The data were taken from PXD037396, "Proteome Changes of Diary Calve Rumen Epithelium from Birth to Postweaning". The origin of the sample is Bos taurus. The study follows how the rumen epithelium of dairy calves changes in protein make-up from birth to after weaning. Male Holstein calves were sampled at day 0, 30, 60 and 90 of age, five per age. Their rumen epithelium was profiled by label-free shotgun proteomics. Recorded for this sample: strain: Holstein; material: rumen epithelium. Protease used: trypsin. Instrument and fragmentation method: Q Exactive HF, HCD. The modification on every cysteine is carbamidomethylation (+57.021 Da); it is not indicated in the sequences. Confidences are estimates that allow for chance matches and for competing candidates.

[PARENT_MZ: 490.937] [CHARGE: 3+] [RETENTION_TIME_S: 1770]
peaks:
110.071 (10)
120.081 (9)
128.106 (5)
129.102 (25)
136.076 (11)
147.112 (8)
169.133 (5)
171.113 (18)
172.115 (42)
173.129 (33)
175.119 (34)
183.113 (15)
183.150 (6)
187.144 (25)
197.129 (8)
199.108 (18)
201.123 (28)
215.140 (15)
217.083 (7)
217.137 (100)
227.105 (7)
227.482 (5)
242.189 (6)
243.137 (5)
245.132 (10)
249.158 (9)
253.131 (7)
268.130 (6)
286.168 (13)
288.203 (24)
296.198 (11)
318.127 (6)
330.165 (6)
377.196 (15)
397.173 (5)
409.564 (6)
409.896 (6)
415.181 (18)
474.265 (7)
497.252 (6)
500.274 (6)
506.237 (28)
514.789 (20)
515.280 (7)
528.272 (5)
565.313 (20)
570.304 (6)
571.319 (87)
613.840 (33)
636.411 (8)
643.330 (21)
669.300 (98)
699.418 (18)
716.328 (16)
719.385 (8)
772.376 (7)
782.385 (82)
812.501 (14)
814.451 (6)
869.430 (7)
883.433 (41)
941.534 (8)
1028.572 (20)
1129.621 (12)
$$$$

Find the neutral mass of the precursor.
Multiplying (m/z − 1.00728) by 3 gives a neutral mass of 1469.789 Da.

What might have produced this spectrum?
MIPTSELKPGELR
P(correct): 99%

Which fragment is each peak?
175.12 (y_1), 217.14 (a_2), 245.13 (b_2), 288.20 (y_2), 318.13 (internal TSE), 330.17 (internal SEL), 409.56 (y_11+++), 409.90 (y_11+++ isotope), 415.18 (internal PTSE), 474.27 (y_4), 514.79 (y_9++), 565.31 (y_10++), 571.32 (y_5), 613.84 (y_11++), 699.42 (y_6), 812.50 (y_7), 941.53 (y_8), 1028.57 (y_9), 1129.62 (y_10)